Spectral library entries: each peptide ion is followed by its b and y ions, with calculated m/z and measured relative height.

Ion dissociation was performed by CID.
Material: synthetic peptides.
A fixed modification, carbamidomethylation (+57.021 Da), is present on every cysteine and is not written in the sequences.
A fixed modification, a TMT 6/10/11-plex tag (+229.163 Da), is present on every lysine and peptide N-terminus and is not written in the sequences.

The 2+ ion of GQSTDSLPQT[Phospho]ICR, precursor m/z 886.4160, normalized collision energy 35
[
1597.71,2 "b(12)";
1324.60,2 "b(10)";
1169.50,3 "y(9)";
1143.58,5 "b(9)";
1054.48,21 "y(8)";
1015.53,1 "b(8)";
967.44,5 "y(7)";
918.47,31 "b(7)";
854.36,100 "y(6)";
805.39,10 "b(6)";
757.31,6 "y(5)";
743.32,3 "y(12)(2+)";
718.36,46 "b(5)";
635.78,1 "y(10)(2+)";
629.25,1 "y(4)";
603.33,4 "b(4)";
585.25,1 "y(9)(2+)";
527.74,2 "y(8)(2+)";
502.28,2 "b(3)";
448.23,11 "y(3)";
415.25,2 "b(2)";
335.15,6 "y(2)";
287.19,1 "b(1)"
]

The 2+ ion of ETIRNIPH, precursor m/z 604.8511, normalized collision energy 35
[
1053.63,31 "b(7)";
956.57,48 "b(6)";
850.49,30 "y(7)";
843.49,13 "b(5)";
749.44,8 "y(6)";
729.45,15 "b(4)";
636.36,9 "y(5)";
573.34,86 "b(3)";
527.32,100 "b(7)(2+)";
480.26,5 "y(4)";
478.79,50 "b(6)(2+)";
460.26,8 "b(2)";
425.75,5 "y(7)(2+)";
422.25,38 "b(5)(2+)";
375.22,3 "y(6)(2+)";
366.21,6 "y(3)";
365.23,7 "b(4)(2+)";
359.21,19 "b(1)";
253.13,32 "y(2)"
]

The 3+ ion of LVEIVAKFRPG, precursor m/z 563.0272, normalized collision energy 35
[
1245.75,3 "y(9)";
1116.71,3 "y(8)";
1003.62,12 "y(7)";
904.56,21 "y(6)";
854.55,9 "b(6)";
833.52,6 "y(5)";
783.52,18 "b(5)";
757.99,38 "b(9)(2+)";
684.45,62 "b(4)";
679.94,53 "b(8)(2+)";
672.91,100 "y(10)(2+)";
623.38,35 "y(9)(2+)";
606.41,53 "b(7)(2+)";
571.37,74 "b(3)";
502.32,21 "y(7)(2+)";
452.78,12 "y(6)(2+)";
442.32,32 "b(2)";
417.26,9 "y(5)(2+)";
343.25,32 "b(1)";
329.19,6 "y(3)";
173.09,9 "y(2)";
165.10,3 "y(3)(2+)"
]

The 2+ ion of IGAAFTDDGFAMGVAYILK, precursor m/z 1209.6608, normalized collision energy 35
[
1948.01,5 "y(16)";
1929.96,23 "b(17)";
1876.97,8 "y(15)";
1816.88,18 "b(16)";
1729.90,13 "y(14)";
1653.81,17 "b(15)";
1628.86,10 "y(13)";
1582.78,19 "b(14)";
1513.83,46 "y(12)";
1483.71,15 "b(13)";
1426.69,25 "b(12)";
1398.80,90 "y(11)";
1341.78,14 "y(10)";
1295.65,26 "b(11)";
1224.61,19 "b(10)";
1194.71,19 "y(9)";
1123.67,46 "y(8)";
1077.54,26 "b(9)";
1038.54,10 "y(18)(2+)";
1020.52,100 "b(8)";
1010.03,14 "y(17)(2+)";
992.63,39 "y(7)";
974.51,31 "y(16)(2+)";
938.99,7 "y(15)(2+)";
935.61,13 "y(6)";
905.49,55 "b(7)";
865.46,14 "y(14)(2+)";
836.54,39 "y(5)";
814.93,11 "y(13)(2+)";
790.47,17 "b(6)";
765.51,25 "y(4)";
757.42,6 "y(12)(2+)";
699.90,19 "y(11)(2+)";
689.42,27 "b(5)";
671.39,5 "y(10)(2+)";
602.44,37 "y(3)";
597.86,4 "y(9)(2+)";
542.35,25 "b(4)";
489.36,55 "y(2)";
471.31,19 "b(3)";
400.28,11 "b(2)";
376.28,65 "y(1)";
343.25,2 "b(1)"
]

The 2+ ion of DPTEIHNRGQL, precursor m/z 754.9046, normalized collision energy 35
[
1164.61,100 "y(10)";
1067.56,2 "y(9)";
1036.53,2 "b(7)";
966.51,4 "y(8)";
922.48,8 "b(6)";
837.47,22 "y(7)";
785.42,13 "b(5)";
724.38,19 "y(6)";
689.36,14 "b(10)(2+)";
672.34,27 "b(4)";
625.33,5 "b(9)(2+)";
596.82,18 "b(8)(2+)";
587.33,8 "y(5)";
543.30,3 "b(3)";
518.77,4 "b(7)(2+)";
473.28,3 "y(4)";
461.75,2 "b(6)(2+)";
442.25,1 "b(2)";
345.20,66 "b(1)"
]

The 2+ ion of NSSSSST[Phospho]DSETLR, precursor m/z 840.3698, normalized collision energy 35
[
1505.62,5 "b(12)";
1336.53,2 "y(12)";
1291.49,5 "b(10)";
1249.49,3 "y(11)";
1162.45,7 "b(9)";
1075.43,41 "y(9)";
988.40,2 "y(8)";
960.39,13 "b(7)";
901.37,8 "y(7)";
779.37,24 "b(6)";
720.35,90 "y(6)";
692.34,13 "b(5)";
668.77,7 "y(12)(2+)";
625.25,2 "y(11)(2+)";
605.33,100 "y(5)";
518.29,14 "y(4)";
431.25,12 "b(2)";
389.25,16 "y(3)";
360.68,1 "y(6)(2+)";
344.21,5 "b(1)";
288.20,4 "y(2)"
]

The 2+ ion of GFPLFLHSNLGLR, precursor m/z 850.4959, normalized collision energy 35
[
1525.87,13 "b(12)";
1413.80,9 "y(12)";
1412.79,2 "b(11)";
1355.77,11 "b(10)";
1266.73,100 "y(11)";
1242.68,14 "b(9)";
1169.68,18 "y(10)";
1128.64,10 "b(8)";
1056.59,27 "y(9)";
1041.61,11 "b(7)";
909.53,30 "y(8)";
904.55,36 "b(6)";
796.44,54 "y(7)";
791.47,40 "b(5)";
763.44,34 "b(12)(2+)";
707.40,27 "y(12)(2+)";
678.39,22 "b(10)(2+)";
659.38,29 "y(6)";
644.40,18 "b(4)";
633.87,5 "y(11)(2+)";
621.85,9 "b(9)(2+)";
572.35,9 "y(5)";
564.82,4 "b(8)(2+)";
531.31,9 "b(3)";
528.80,1 "y(9)(2+)";
521.31,4 "b(7)(2+)";
458.31,14 "y(4)";
455.27,4 "y(8)(2+)";
434.26,46 "b(2)";
398.72,4 "y(7)(2+)";
345.22,13 "y(3)";
330.20,3 "y(6)(2+)";
288.20,3 "y(2)";
287.19,18 "b(1)"
]

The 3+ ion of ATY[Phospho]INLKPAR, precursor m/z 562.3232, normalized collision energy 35
[
985.50,3 "b(6)";
872.41,4 "b(5)";
758.37,5 "b(4)";
755.93,33 "b(9)(2+)";
720.41,3 "b(8)(2+)";
700.47,1 "y(4)";
692.88,8 "y(9)(2+)";
671.88,100 "b(7)(2+)";
645.28,3 "b(3)";
642.36,1 "y(8)(2+)";
520.84,6 "y(7)(2+)";
464.30,3 "y(6)(2+)";
407.28,12 "y(5)(2+)";
402.26,1 "b(2)";
350.74,13 "y(4)(2+)";
343.21,36 "y(3)";
301.21,4 "b(1)";
175.12,6 "y(1)"
]

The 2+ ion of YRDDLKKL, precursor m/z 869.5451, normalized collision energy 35
[
1249.73,5 "b(6)";
1189.76,13 "y(6)";
1074.73,64 "y(5)";
959.70,100 "y(4)";
892.47,4 "b(5)";
846.62,27 "y(3)";
804.00,68 "b(7)(2+)";
779.39,96 "b(4)";
673.43,3 "y(7)(2+)";
664.36,55 "b(3)";
625.37,9 "b(6)(2+)";
595.38,8 "y(6)(2+)";
549.33,11 "b(2)";
537.87,2 "y(5)(2+)";
489.36,8 "y(2)";
480.35,5 "y(4)(2+)";
393.23,4 "b(1)"
]

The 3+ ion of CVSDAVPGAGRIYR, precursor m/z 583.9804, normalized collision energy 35
[
889.50,9 "y(8)";
861.43,16 "b(6)";
792.45,1 "y(7)";
788.41,19 "b(13)(2+)";
762.37,26 "b(5)";
735.43,2 "y(6)";
706.88,3 "b(12)(2+)";
691.33,46 "b(4)";
680.87,7 "y(13)(2+)";
650.34,4 "b(11)(2+)";
631.34,4 "y(12)(2+)";
576.30,3 "b(3)";
530.31,100 "y(10)(2+)";
494.79,3 "y(9)(2+)";
489.27,3 "b(2)";
451.27,2 "y(3)";
445.25,47 "y(8)(2+)";
390.20,5 "b(1)";
368.22,1 "y(6)(2+)";
338.18,1 "y(2)";
175.12,2 "y(1)"
]